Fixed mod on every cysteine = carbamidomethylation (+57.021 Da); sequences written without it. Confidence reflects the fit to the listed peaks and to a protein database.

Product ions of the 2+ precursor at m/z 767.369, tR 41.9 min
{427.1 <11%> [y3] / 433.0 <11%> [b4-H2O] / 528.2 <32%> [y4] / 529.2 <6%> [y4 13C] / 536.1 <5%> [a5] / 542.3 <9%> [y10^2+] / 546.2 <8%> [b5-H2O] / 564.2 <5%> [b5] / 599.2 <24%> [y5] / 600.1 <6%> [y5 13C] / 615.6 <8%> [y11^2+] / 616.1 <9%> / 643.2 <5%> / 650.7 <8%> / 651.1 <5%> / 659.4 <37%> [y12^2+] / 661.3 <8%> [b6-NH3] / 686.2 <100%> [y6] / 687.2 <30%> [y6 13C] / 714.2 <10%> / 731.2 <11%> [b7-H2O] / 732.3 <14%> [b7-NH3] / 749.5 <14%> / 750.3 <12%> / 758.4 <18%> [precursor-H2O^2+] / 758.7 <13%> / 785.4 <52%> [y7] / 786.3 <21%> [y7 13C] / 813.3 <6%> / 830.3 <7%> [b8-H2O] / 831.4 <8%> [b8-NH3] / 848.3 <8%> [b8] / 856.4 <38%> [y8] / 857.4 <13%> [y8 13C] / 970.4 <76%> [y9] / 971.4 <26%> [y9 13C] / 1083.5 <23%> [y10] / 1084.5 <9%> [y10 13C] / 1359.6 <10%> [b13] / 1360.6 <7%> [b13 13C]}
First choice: SESFLNAVSATHDR
Assignment confidence: near certain, 99%
Also possible: none found
Mods: none; Molecular formula: C64H100N20O24; Intensity explained: 88%; Neutral mass: 1532.723 Da; Order taken from the database: S1-E2, H12-D13

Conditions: organism=Rhizobium cf. leguminosarum. Conditions of this sample: material: whole cell lysate; treatment: sulfoquinovose. The sample was digested using trypsin. Precursors were fragmented using CID; instrument: LTQ Orbitrap Elite. The fragment scans are low resolution (about ±0.5 m/z).